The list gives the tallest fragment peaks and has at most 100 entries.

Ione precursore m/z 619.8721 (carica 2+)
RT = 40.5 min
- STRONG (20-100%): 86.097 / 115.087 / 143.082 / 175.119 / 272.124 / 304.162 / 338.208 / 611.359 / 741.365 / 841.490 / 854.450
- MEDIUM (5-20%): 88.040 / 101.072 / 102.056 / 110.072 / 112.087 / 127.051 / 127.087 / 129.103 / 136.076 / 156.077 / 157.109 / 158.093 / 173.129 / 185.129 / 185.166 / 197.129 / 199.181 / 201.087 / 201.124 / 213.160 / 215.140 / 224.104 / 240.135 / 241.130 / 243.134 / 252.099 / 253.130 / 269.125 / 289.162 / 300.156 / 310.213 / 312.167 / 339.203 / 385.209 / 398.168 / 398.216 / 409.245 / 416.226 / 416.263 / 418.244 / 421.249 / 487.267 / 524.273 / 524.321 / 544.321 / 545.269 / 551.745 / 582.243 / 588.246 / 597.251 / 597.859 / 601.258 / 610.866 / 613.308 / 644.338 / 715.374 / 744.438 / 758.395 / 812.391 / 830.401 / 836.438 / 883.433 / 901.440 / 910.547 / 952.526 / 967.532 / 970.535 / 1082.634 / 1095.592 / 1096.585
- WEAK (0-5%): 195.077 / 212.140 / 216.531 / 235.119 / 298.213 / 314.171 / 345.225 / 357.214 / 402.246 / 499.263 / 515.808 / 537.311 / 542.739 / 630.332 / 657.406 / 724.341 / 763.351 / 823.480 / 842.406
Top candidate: no peptide assigned

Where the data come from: Organism of origin: Methanococcus maripaludis. Sample details: strain: JJ (DSM 2067); genome: CP026606; material: cells; medium: McSe medium. Proteolytic enzyme: trypsin. MS/MS on Q Exactive, fragmentation by HCD.